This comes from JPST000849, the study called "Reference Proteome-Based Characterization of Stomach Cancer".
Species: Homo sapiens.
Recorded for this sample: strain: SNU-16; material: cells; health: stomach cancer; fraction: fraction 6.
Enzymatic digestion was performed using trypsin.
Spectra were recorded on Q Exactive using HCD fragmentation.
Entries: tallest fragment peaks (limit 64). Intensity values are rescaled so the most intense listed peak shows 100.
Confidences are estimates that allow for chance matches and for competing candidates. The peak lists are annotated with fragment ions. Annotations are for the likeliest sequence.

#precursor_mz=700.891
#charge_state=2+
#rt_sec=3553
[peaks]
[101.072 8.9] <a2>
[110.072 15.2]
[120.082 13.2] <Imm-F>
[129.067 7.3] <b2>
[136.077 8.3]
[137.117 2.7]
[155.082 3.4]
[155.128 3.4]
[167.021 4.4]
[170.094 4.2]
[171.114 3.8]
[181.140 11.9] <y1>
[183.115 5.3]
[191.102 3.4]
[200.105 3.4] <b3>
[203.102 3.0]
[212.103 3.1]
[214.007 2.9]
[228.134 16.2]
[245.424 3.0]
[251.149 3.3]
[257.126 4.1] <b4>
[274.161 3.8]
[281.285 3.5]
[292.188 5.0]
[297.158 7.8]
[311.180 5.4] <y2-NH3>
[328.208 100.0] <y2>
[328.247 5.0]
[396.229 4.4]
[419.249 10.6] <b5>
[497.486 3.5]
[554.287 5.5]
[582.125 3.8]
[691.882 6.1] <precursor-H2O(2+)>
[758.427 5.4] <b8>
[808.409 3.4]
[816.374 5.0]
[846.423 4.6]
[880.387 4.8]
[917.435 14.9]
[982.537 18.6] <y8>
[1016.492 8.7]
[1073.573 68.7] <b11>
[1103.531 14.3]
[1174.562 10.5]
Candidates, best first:
1) GAAGR(+6)PLELSDFR(+6) (99%)
Modified residues: a heavy SILAC label on R5 and a heavy SILAC label on R13
Calculated monoisotopic mass: 1399.7611 Da
Intensity explained: 58%
Backbone bonds with an ion: 7 of 12
Taxon: Homo sapiens
Neutral mass: 1399.767 Da
Order not fixed by the main ion series: G1-A2, P6-E8, L9-D11